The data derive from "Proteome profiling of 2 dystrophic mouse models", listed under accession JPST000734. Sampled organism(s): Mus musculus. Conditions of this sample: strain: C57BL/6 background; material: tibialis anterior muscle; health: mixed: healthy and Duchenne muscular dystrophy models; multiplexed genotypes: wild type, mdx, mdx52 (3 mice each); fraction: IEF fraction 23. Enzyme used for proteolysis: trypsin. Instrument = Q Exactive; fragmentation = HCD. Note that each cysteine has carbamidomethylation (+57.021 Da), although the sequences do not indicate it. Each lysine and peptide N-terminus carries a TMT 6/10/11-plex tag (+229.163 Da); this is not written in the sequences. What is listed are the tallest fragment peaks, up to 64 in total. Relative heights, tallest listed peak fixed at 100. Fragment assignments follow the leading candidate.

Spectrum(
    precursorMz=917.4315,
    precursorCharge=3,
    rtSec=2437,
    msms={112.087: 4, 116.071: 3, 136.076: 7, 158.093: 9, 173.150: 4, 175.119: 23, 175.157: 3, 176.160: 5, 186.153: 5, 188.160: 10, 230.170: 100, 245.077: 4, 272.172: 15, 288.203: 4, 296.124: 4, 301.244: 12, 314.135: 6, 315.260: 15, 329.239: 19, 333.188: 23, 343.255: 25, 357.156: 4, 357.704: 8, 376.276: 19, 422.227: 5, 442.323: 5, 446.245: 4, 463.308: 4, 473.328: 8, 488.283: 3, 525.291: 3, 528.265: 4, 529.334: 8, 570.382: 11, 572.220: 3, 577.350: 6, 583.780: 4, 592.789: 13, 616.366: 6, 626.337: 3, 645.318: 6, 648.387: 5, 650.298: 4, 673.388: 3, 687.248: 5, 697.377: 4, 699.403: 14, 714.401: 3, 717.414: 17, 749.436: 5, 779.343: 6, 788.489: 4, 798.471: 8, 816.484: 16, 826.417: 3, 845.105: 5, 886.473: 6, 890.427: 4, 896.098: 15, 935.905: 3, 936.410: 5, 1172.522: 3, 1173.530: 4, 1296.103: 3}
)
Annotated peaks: 175.119 y1+; 272.172 y2+; 714.401 y6+; 357.704 y6++; 422.227 y7++; 343.255 b1+; 529.334 b2+; 616.366 b3+; 717.414 b4+; 816.484 b5+; 158.093 y1-NH3+; 525.291 y4-NH3+; 626.337 y5-NH3+; 697.377 y6-NH3+; 826.417 y7-NH3+; 699.403 b4-H2O+; 798.471 b5-H2O+; 315.260 a1+; 788.489 a5+; 896.098 precursor-CH4SO+++; 296.124 int(PTD-H2O); 314.135 int(PTD); 572.220 int(PTDEE); 687.248 int(PTDEED); 112.087 immonium R-NH3; 230.170 intact tag
Suggested sequence: IWSTVPTDEEDEM[+15.9949]EEATNRPR
P(correct): 0.90
Modifications: oxidation on M13
Mass error: +0.8 ppm
Share of listed intensity explained: 57%
Bond coverage: 9 of 20
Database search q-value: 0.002
Species: Mus musculus
Measured neutral mass: 2749.273 Da